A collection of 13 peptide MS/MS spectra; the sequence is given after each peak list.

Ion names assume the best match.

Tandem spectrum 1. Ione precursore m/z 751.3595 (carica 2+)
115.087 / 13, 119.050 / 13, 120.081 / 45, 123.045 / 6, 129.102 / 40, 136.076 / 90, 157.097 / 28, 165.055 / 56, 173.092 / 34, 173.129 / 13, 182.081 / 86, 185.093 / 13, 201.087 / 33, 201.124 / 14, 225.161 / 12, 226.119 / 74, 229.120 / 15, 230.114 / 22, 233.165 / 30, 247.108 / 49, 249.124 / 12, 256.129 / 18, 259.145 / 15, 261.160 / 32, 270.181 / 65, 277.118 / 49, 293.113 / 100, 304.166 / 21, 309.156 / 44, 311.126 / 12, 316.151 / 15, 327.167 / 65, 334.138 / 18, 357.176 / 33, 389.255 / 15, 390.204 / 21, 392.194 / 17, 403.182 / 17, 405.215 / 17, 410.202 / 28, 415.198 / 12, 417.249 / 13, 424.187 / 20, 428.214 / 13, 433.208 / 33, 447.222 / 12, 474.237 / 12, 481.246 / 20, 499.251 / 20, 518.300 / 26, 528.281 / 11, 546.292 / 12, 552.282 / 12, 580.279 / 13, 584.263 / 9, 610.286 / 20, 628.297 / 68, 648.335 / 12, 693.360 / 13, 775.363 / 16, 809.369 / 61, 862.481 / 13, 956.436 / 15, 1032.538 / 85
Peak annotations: 182.081 y1 +Y; 311.126 y2 +E; 809.369 y7; 956.436 y8 +F; 157.097 b2 +GV; 270.181 b3 +I; 417.249 b4 +F; 546.292 b5 +E; 693.360 b6 +F; 293.113 y2-H2O; 528.281 b5-H2O; 129.102 a2; 389.255 a4; 518.300 a5; 309.156 internal PQT-H2O; 327.167 internal PQT; 390.204 internal IFE; 403.182 internal TTAE; 424.187 internal FEF; 428.214 internal PQTT; 474.237 internal FPQT; 499.251 internal PQTTA; 628.297 internal PQTTAE; 120.081 immonium F; 136.076 immonium Y
Best match: GVIFEFPQTTAEY
Match confidence: very likely, 90%
Matched intensity: 50%

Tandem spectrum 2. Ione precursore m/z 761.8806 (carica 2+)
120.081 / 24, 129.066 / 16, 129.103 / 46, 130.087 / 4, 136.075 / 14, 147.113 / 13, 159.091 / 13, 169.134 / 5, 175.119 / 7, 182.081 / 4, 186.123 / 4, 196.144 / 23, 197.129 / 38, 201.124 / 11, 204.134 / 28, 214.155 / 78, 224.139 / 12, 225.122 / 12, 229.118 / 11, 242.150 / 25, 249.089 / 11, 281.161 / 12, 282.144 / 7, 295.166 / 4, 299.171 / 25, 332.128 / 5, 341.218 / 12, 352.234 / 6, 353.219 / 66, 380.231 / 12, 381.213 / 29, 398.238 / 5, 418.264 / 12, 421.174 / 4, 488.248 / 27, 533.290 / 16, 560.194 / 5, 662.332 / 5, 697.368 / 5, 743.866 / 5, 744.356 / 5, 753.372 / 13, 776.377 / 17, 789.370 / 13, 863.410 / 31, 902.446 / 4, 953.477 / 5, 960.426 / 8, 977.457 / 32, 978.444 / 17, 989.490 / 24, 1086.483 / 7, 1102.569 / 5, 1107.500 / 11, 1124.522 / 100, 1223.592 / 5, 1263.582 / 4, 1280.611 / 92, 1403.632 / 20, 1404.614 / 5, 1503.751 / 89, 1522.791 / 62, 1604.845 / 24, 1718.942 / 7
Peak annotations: 147.113 y1 +K; 204.134 y2 +G; 418.264 y4 +LT; 533.290 y5 +D; 662.332 y6 +E; 776.377 y7 +N; 863.410 y8 +S; 977.457 y9 +N; 1124.522 y10 +F; 1223.592 y11 +V; 1280.611 y12 +G; 242.150 b2 +QI; 299.171 b3 +G; 398.238 b4 +V; 129.103 y1-H2O; 130.087 y1-NH3; 186.123 y2-H2O; 960.426 y9-NH3; 1107.500 y10-NH3; 1263.582 y12-NH3; 224.139 b2-H2O; 225.122 b2-NH3; 281.161 b3-H2O; 282.144 b3-NH3; 380.231 b4-H2O; 381.213 b4-NH3; 1086.483 b10-H2O; 214.155 a2; 201.124 internal DL-CO; 229.118 internal DL; 120.081 immonium F
Best match: QIGVFNSNEDLTGK picked at isotope +1
Match confidence: very likely, 90%
Matched intensity: 55%

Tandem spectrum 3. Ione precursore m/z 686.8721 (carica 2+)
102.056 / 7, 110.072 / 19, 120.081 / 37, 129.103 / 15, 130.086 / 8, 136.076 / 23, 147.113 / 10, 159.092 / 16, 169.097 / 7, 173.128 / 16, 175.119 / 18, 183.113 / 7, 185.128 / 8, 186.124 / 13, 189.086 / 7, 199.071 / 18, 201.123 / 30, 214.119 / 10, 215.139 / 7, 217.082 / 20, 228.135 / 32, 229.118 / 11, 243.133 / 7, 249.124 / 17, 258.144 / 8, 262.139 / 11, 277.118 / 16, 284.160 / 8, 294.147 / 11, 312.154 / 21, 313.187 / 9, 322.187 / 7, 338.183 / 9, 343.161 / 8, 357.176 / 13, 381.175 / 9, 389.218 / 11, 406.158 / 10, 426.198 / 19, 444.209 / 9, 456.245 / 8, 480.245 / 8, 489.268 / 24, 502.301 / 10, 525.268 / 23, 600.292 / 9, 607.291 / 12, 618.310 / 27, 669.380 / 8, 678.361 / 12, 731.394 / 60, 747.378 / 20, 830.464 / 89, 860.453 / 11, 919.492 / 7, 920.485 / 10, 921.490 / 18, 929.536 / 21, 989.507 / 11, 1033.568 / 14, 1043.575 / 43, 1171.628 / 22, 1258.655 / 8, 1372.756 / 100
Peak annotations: 147.113 y1 +K; 262.139 y2 +D; 489.268 y4 +NI; 618.310 y5 +E; 731.394 y6 +I; 830.464 y7 +V; 929.536 y8 +V; 1043.575 y9 +N; 217.082 b2 +ES; 444.209 b4 +IN; 129.103 y1-H2O; 130.086 y1-NH3; 199.071 b2-H2O; 312.154 b3-H2O; 426.198 b4-H2O; 525.268 b5-H2O; 102.056 a1; 189.086 a2; 678.361 parent-NH3 2+; 313.187 internal NVV; 343.161 internal NID; 357.176 internal IEN; 456.245 internal VIEN
Best match: ESINVVIENIDK
Match confidence: near certain, 99%
Matched intensity: 43%

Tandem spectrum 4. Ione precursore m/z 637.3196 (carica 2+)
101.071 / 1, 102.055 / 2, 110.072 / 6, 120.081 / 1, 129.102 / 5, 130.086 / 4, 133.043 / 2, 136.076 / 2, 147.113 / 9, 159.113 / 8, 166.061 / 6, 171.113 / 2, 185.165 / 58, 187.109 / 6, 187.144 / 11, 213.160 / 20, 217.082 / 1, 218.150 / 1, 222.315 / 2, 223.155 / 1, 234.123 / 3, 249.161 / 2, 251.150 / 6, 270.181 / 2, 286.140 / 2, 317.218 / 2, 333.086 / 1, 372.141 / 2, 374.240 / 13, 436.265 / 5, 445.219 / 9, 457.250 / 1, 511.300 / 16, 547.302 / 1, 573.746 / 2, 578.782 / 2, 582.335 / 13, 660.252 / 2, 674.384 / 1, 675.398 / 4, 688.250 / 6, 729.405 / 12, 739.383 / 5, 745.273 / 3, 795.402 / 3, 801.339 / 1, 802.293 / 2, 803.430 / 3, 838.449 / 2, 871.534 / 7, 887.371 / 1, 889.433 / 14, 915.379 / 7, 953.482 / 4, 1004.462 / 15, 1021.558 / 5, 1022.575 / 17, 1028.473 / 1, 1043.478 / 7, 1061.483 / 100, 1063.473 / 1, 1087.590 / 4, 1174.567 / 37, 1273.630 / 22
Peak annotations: 147.113 y1 +K; 317.218 y3 +GL; 374.240 y4 +G; 511.300 y5 +H; 582.335 y6 +A; 729.405 y7 +F; 889.433 y8 +C[Carbamidomethyl]; 445.219 y8 2+; 1004.462 y9 +D; 1061.483 y10 +G; 1174.567 y11 +L; 213.160 b2 +VL; 270.181 b3 +G; 129.102 y1-H2O; 130.086 y1-NH3; 1043.478 y10-H2O; 578.782 y11-H2O 2+; 185.165 a2; 1273.630 parent; 171.113 internal LG; 286.140 internal LGD; 333.086 internal GDC[Carbamidomethyl]; 110.072 immonium H; 120.081 immonium F; 133.043 immonium C(cam)
Best match: VLGDC[Carbamidomethyl]FAHGGLK
Match confidence: near certain, 99%
Matched intensity: 72%

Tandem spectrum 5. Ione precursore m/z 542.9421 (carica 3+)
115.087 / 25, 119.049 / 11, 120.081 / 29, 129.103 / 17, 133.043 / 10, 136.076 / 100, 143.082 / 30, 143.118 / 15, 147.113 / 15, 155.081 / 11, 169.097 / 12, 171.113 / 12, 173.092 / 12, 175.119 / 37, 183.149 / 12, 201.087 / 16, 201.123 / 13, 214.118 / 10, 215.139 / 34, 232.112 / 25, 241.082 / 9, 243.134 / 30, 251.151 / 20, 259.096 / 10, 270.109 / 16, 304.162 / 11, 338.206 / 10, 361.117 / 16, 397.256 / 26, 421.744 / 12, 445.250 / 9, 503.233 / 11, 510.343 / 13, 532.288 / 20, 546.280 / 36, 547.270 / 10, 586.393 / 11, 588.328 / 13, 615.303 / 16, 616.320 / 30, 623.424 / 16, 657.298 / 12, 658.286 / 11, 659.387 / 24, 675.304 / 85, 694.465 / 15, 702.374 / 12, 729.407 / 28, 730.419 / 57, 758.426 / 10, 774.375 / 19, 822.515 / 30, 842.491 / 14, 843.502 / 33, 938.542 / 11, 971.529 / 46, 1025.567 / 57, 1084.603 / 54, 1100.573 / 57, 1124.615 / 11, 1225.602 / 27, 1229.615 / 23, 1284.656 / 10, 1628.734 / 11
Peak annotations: 147.113 y1 +K; 397.256 y3 +HL; 510.343 y4 +I; 623.424 y5 +L; 694.465 y6 +A; 938.542 y8 +DE; 1025.567 y9 +S; 1124.615 y10 +V; 1284.656 y11 +C[Carbamidomethyl]; 143.082 b2 +AA; 214.118 b3 +A; 129.103 y1-H2O; 675.304 b13-H2O 2+; 115.087 a2; 361.117 internal AEC[Carbamidomethyl]; 133.043 immonium C(cam)
Best match: AAAEC[Carbamidomethyl]VSDEALIHLK
Match confidence: near certain, 99%
Matched intensity: 25%

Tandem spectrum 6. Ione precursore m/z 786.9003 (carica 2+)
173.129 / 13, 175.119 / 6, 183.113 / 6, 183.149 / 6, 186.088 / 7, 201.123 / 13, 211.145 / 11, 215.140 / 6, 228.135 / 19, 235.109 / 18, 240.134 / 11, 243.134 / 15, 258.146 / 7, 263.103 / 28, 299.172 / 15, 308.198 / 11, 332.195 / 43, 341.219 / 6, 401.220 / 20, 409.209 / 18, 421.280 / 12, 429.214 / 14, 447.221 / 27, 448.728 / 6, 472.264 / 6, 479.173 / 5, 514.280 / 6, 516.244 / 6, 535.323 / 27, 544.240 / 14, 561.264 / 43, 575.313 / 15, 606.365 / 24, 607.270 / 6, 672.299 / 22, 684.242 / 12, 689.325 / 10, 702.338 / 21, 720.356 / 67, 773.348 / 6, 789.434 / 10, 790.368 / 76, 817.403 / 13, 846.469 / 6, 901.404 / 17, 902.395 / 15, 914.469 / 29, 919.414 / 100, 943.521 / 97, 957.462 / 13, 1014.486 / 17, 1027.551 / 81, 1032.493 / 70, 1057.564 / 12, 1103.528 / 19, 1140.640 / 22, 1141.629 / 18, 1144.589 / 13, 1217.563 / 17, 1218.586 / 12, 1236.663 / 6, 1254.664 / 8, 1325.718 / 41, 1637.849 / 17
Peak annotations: 175.119 y1 +R; 575.313 y5; 846.469 y8 +GTI; 943.521 y9 +P; 472.264 y9 2+; 1057.564 y10 +N; 1144.589 y11 +S; 429.214 b4; 516.244 b5 +S; 401.220 a4
Best match: [Gln->pyro-Glu]-QFGLSNPGTIETVAR
Match confidence: very likely, 90%
Matched intensity: 14%

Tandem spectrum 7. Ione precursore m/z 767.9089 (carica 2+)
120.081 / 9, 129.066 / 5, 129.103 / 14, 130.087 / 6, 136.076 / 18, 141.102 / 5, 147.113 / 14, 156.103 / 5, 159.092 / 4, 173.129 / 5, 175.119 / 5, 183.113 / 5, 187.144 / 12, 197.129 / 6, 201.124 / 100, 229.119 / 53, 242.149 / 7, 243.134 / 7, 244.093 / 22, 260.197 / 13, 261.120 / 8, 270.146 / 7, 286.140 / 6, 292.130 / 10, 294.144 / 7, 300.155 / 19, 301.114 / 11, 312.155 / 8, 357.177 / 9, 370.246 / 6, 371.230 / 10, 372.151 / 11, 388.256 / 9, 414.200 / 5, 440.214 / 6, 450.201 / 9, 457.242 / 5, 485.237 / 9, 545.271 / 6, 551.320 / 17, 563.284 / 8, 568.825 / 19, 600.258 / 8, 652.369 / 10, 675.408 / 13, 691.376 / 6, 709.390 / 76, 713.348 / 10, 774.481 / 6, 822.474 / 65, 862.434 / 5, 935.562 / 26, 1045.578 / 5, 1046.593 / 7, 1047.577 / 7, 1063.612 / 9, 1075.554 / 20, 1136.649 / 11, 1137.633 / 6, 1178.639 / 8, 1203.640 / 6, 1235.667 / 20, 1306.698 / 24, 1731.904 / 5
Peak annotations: 147.113 y1 +K; 260.197 y2 +I; 388.256 y3 +Q; 551.320 y4 +Y; 652.369 y5 +T; 709.390 y6 +G; 822.474 y7 +L; 935.562 y8 +L; 1063.612 y9 +Q; 1178.639 y10 +D; 1235.667 y11 +G; 1306.698 y12 +A; 229.119 b2 +DI; 300.155 b3 +A; 357.177 b4 +G; 600.258 b6 +DQ; 713.348 b7 +L; 129.103 y1-H2O; 130.087 y1-NH3; 370.246 y3-H2O; 371.230 y3-NH3; 691.376 y6-H2O; 1046.593 y9-NH3; 201.124 a2; 129.066 internal AG; 242.149 internal QL; 244.093 internal DQ; 292.130 internal YQ; 301.114 internal GDQ; 372.151 internal AGDQ; 414.200 internal GDQL; 450.201 internal GTYQ; 136.076 immonium Y
Best match: DIAGDQLLGTYQIK
Match confidence: near certain, 99%
Matched intensity: 73%

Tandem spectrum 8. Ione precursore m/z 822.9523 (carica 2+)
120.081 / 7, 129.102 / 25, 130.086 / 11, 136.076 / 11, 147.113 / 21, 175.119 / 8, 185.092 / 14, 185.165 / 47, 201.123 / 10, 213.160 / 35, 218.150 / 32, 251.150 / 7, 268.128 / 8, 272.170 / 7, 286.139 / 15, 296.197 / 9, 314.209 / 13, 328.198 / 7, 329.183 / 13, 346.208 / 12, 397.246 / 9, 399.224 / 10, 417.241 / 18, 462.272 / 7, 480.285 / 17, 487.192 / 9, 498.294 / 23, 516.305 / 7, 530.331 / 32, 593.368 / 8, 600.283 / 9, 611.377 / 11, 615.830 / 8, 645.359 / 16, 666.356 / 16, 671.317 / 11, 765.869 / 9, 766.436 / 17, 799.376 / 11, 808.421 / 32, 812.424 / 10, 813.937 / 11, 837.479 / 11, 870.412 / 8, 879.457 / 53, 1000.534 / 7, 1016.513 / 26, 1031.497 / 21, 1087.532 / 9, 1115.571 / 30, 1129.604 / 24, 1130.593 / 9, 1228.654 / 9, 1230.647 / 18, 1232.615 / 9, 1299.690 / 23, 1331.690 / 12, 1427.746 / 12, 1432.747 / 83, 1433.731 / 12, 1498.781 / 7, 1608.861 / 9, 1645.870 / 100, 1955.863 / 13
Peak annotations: 147.113 y1 +K; 218.150 y2 +A; 346.208 y3 +Q; 417.241 y4 +A; 530.331 y5 +L; 645.359 y6 +D; 808.421 y7 +Y; 879.457 y8 +A; 1016.513 y9 +H; 1129.604 y10 +I; 1230.647 y11 +T; 615.830 y11 2+; 1331.690 y12 +T; 666.356 y12 2+; 1432.747 y13 +T; 213.160 b2 +LV; 314.209 b3 +T; 516.305 b5 +TT; 766.436 b7 +IH; 837.479 b8 +A; 1000.534 b9 +Y; 1115.571 b10 +D; 1228.654 b11 +L; 1299.690 b12 +A; 1427.746 b13 +Q; 1498.781 b14 +A; 129.102 y1-H2O; 130.086 y1-NH3; 201.123 y2-NH3; 328.198 y3-H2O; 329.183 y3-NH3; 296.197 b3-H2O; 397.246 b4-H2O; 498.294 b5-H2O; 611.377 b6-H2O; 185.165 a2; 813.937 parent-H2O 2+; 251.150 internal IH; 487.192 internal HAYD; 136.076 immonium Y
Best match: LVTTTIHAYDLAQAK
Match confidence: near certain, 99%
Matched intensity: 70%

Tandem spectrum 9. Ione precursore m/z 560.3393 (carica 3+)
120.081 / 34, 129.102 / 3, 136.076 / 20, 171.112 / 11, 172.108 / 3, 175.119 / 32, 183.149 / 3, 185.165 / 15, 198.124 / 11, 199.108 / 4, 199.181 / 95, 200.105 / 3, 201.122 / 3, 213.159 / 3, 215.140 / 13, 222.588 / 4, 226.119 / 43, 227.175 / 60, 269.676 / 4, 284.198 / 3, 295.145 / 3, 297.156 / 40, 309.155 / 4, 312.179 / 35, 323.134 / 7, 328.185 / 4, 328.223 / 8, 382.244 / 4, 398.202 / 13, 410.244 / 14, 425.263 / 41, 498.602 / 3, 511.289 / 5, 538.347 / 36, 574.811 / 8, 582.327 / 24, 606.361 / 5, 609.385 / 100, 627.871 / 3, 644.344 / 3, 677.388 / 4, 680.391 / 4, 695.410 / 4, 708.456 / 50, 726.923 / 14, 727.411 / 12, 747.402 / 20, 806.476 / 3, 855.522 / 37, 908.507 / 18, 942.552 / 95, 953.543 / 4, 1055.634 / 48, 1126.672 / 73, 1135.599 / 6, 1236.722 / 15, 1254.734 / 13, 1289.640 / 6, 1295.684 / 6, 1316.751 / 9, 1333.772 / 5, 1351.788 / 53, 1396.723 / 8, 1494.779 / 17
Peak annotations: 175.119 y1 +R; 312.179 y2 +H; 425.263 y3 +L; 538.347 y4 +L; 269.676 y4 2+; 609.385 y5 +A; 708.456 y6 +V; 855.522 y7 +F; 942.552 y8 +S; 1055.634 y9 +L; 1126.672 y10 +A; 627.871 y11 2+ +Q; 1351.788 y12 +P; 726.923 y13 2+ +T; 227.175 b2 +IL; 328.223 b3 +T; 1254.734 b12; 1333.772 y12-H2O; 606.361 b6-H2O; 806.476 b8-H2O; 953.543 b9-H2O; 199.181 a2; 171.112 internal VA; 172.108 internal QA-CO; 198.124 internal PQ-CO; 199.108 internal TP; 200.105 internal QA; 201.122 internal LS; 215.140 internal LT; 226.119 internal PQ; 284.198 internal VAL; 297.156 internal PQA; 398.202 internal TPQA; 410.244 internal PQAL; 644.344 internal PQALSF; 120.081 immonium F
Best match: ILTPQALSFVALLHR
Match confidence: near certain, 99%
Matched intensity: 81%

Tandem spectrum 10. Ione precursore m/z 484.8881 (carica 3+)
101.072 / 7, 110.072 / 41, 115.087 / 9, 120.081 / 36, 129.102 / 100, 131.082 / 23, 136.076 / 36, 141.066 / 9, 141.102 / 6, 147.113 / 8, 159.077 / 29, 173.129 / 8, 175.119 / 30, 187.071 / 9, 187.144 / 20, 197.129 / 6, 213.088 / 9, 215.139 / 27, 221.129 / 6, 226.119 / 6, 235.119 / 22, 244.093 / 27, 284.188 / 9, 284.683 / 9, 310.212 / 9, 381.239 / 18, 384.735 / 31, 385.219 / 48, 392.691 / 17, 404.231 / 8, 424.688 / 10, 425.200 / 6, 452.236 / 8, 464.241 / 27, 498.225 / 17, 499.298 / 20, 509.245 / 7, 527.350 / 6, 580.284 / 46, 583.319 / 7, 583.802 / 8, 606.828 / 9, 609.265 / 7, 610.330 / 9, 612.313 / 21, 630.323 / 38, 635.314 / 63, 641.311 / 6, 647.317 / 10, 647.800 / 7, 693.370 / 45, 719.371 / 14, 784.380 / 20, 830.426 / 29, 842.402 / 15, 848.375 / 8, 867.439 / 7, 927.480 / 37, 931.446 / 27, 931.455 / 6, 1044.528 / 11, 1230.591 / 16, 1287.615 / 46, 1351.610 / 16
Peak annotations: 175.119 y1 +R; 848.375 y6; 424.688 y6 2+; 498.225 y7 2+ +F; 647.800 y10 2+ +GEI; 1351.610 y11 +G; 159.077 b2 +TG; 647.317 y5-CH4SO; 784.380 y6-CH4SO; 392.691 y6-CH4SO 2+; 931.446 y7-CH4SO; 1044.528 y8-CH4SO; 1230.591 y10-CH4SO; 1287.615 y11-CH4SO; 141.066 b2-H2O; 131.082 a2; 110.072 immonium H; 120.081 immonium F
Best match: TGGEIFHEM[Oxidation]M[Oxidation]LR
Match confidence: very likely, 90%
Matched intensity: 30%

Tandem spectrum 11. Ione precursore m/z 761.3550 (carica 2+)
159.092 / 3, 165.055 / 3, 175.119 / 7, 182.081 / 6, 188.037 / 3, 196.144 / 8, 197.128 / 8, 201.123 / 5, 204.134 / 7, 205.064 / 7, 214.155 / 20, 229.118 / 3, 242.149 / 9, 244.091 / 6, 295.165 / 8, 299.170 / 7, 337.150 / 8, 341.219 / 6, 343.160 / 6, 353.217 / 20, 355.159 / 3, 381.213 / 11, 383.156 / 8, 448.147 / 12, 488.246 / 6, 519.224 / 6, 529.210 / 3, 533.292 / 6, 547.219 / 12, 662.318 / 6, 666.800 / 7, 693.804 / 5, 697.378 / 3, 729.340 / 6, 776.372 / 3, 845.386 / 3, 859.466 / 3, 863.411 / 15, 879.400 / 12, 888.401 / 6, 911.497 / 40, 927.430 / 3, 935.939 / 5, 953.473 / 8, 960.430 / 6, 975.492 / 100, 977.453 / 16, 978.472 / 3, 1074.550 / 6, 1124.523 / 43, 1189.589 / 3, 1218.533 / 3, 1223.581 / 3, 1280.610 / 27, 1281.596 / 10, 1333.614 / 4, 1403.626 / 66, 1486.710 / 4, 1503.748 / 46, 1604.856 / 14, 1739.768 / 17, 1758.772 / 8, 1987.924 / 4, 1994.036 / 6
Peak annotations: 175.119 y1 +R; 975.492 y9; 488.246 y9 2+; 1074.550 y10 +V; 1189.589 y11 +D; 205.064 b2 +GM[Oxidation]; 448.147 b4 +QD; 547.219 b5 +V; 911.497 y9-CH4SO; 529.210 b5-H2O; 519.224 a5; 343.160 internal QDV
Best match: GM[Oxidation]QDVPADILM[Oxidation]GSR
Match confidence: very likely, 90%
Matched intensity: 29%

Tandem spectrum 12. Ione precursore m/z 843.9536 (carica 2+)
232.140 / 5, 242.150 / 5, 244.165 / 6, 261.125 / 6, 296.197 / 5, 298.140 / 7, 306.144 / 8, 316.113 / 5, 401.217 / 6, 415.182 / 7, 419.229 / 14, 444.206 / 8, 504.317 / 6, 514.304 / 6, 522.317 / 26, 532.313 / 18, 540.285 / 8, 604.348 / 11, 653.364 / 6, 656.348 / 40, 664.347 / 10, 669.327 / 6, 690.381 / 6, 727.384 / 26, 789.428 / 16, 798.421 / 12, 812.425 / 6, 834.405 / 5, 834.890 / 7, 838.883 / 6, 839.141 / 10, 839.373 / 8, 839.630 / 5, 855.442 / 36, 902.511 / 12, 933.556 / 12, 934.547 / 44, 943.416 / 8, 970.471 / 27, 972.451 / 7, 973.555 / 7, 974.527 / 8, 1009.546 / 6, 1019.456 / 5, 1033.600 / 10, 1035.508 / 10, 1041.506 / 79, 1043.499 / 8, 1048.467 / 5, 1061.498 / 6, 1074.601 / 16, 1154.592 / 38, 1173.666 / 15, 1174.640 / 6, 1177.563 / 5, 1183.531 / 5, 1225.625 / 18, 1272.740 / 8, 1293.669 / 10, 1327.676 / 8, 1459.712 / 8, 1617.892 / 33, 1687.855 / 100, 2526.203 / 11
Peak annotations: 604.348 y5; 789.428 y7 +GQ; 902.511 y8 +I; 973.555 y9 +A; 1074.601 y10 +T; 1173.666 y11 +V; 1272.740 y12 +V; 316.113 b3 +EAD; 415.182 b4 +V
Best match: EADVVVTAIGQPNFVK
Match confidence: very likely, 90%
Matched intensity: 11%
Probable co-eluting peptide: LLSFAIADGAAPNNVGR, charge 2, m/z 843.45; its peaks: 232.140 y2; 532.313 b5; 656.348 y6; 727.384 y7; 798.421 y8; 855.442 y9; 970.471 y10; 1041.506 y11; 1154.592 y12; 1225.625 y13

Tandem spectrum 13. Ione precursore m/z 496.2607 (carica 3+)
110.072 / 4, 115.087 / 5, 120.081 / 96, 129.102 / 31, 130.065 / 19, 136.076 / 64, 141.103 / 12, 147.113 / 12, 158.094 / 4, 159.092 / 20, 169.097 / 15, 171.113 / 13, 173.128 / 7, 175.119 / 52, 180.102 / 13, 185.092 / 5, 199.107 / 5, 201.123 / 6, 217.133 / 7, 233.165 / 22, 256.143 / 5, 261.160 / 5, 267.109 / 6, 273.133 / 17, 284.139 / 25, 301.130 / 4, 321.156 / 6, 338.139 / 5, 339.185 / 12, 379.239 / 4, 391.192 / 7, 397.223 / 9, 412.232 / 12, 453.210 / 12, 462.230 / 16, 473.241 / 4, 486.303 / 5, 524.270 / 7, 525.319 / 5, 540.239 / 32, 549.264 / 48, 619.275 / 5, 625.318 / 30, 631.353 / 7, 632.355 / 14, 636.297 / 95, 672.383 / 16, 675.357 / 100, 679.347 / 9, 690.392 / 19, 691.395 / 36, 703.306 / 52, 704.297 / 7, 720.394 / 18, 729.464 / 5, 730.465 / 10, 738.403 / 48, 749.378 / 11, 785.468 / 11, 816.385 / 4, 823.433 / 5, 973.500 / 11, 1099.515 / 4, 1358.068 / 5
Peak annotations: 175.119 y1 +R; 391.192 y3 +TD; 462.230 y4 +A; 549.264 y5 +S; 636.297 y6 +S; 749.378 y7 +I; 199.107 b2 +TP; 625.318 b6; 738.403 b7 +I; 158.094 y1-NH3; 973.500 y9-H2O; 720.394 b7-H2O; 171.113 a2; 524.270 internal PPSIE
Best match: TPPSIEIISSATDR
Match confidence: near certain, 99%
Matched intensity: 31%

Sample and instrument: organism=Sordaria macrospora. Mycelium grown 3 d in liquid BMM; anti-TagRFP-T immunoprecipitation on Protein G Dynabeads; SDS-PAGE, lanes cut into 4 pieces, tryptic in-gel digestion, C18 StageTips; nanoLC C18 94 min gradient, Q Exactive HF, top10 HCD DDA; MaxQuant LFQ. The enzyme used for digestion was trypsin. Note that the instrument was Q Exactive HF. Fragment m/z values are singly charged equivalents where a charge could be assigned, and as recorded otherwise.